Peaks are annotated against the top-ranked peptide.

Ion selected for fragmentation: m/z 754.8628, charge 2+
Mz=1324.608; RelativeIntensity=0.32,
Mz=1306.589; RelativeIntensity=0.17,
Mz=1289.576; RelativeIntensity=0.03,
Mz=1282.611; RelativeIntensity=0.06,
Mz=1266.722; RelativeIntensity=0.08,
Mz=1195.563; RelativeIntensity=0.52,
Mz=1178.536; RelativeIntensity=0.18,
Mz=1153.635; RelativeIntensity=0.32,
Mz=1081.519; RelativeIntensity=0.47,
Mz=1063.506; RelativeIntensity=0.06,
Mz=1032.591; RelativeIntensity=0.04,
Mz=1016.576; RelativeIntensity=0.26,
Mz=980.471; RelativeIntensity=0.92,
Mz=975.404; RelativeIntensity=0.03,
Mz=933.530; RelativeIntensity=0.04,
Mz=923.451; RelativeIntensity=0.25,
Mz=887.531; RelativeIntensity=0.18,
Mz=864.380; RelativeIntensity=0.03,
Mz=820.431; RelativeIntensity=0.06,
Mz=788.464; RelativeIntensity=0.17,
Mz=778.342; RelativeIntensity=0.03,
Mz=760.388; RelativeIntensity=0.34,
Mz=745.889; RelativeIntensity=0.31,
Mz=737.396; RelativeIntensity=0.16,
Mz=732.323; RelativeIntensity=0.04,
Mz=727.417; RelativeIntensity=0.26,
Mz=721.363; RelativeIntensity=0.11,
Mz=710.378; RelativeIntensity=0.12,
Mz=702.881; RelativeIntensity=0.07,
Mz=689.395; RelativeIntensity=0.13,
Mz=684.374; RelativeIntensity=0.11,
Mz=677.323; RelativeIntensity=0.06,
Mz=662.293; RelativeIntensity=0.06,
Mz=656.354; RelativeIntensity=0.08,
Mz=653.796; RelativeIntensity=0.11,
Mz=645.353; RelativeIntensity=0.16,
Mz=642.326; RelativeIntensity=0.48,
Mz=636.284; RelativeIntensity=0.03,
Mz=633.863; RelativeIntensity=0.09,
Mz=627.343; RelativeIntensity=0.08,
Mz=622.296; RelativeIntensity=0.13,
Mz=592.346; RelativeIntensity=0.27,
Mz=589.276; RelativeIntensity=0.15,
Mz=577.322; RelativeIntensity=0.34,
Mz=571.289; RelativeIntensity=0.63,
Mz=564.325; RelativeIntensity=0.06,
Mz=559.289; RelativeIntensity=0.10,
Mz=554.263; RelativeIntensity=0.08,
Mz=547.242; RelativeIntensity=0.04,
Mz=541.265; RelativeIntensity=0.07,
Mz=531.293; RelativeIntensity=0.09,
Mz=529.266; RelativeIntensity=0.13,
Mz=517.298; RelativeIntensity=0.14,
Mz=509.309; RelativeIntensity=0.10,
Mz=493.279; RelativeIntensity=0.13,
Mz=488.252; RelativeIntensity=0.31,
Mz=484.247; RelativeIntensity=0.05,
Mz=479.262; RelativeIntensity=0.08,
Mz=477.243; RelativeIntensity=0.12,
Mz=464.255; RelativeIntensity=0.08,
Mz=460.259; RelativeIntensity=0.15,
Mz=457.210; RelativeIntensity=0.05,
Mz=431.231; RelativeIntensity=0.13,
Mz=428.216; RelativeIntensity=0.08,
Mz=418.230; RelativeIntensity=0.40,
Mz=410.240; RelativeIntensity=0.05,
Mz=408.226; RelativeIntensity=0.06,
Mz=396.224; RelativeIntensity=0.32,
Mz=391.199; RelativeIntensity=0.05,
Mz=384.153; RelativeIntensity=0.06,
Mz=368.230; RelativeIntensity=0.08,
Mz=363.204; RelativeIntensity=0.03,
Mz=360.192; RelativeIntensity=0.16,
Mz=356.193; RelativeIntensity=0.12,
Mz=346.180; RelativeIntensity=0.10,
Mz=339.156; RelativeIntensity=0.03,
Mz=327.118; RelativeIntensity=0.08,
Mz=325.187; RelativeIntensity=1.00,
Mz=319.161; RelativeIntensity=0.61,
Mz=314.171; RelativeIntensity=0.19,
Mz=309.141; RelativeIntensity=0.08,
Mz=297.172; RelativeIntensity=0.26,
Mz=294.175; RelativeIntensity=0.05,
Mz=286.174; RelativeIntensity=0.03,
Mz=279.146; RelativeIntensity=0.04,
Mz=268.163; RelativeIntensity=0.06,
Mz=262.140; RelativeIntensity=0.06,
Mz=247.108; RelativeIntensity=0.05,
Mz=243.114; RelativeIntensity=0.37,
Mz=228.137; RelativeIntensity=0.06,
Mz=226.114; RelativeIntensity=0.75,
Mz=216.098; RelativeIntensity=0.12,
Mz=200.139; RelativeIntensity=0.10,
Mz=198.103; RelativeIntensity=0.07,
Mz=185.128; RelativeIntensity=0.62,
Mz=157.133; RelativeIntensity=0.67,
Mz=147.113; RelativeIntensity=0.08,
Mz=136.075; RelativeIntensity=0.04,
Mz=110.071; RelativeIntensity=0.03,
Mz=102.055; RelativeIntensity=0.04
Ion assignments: y(1) at 147.113 | y(2) at 262.140 | y(3) at 319.161 | y(4) at 418.230 | y(5) at 517.298 | y(6) at 645.353 | y(7) at 760.388 | y(8) at 923.451 | y(9) at 980.471 | y(10) at 1081.519 | y(10)^2 at 541.265 | y(11) at 1195.563 | y(12) at 1324.608 | b(2) at 185.128 | b(3) at 314.171 | b(4) at 428.216 | b(5) at 529.266 | b(8) at 864.380 | y(6)-H2O at 627.343 | y(10)-H2O at 1063.506 | y(11)-NH3 at 1178.536 | y(11)-H2O^2 at 589.276 | y(12)-H2O at 1306.589 | y(12)-H2O^2 at 653.796 | b(7)-NH3 at 732.323 | b(9)-NH3 at 975.404 | a(2) at 157.133 | a(3) at 286.174 | internal QV-CO at 200.139 | internal NT at 216.098 | internal QV at 228.137 | E immonium at 102.055 | Y immonium at 136.075
Peptide call: ALENTGYDQVVGDK
Assignment confidence: secure
PTMs: none | Molecular formula: C64H101N17O25 | Monoisotopic mass: 1507.7155 Da | Backbone bonds with an ion: 12 of 13 | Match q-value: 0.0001 | Residues the ladder does not order: A1-L2

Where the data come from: The sample under study is from Paramecium triaurelia. The study asks how germline-specific scnRNAs are selected during programmed DNA elimination in Paramecium and identifies Gtsf1 as a Ptiwi09 partner. For the proteomics, 3xFLAG-Ptiwi09-expressing cells and non-transformed control cells near the onset of autogamy were used for anti-FLAG immunoprecipitation. Co-purified proteins were compared by label-free MS: four Ptiwi09 IP replicates against two control IP replicates. Sample details: strain: 51; material: whole cells; time: about 1.5 h before onset of autogamy; extract: anti-FLAG immunoprecipitation. Protease: trypsin. Instrument = LTQ Orbitrap Elite.